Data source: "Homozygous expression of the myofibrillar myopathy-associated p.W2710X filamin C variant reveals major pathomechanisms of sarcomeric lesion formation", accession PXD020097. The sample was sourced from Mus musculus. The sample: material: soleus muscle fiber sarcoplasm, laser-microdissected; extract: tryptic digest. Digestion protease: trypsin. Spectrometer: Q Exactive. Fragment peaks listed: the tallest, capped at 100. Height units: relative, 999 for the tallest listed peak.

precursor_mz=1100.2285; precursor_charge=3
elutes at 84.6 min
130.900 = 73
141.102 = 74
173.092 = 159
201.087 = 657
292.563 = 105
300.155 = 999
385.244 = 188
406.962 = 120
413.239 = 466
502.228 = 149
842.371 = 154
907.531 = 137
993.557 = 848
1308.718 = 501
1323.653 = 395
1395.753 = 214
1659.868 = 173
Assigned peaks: 173.092 = a2 | 201.087 = b2 | 300.155 = b3 | 385.244 = a4 | 413.239 = b4 | 993.557 = y9 | 1308.718 = y12 | 1395.753 = y13 | 1659.868 = y15
Possible peptides:
1) AEVLIQNNADGTYHITYSPAFPGTYTITIK	tentative, 60%
2) something unlisted	tentative, 40%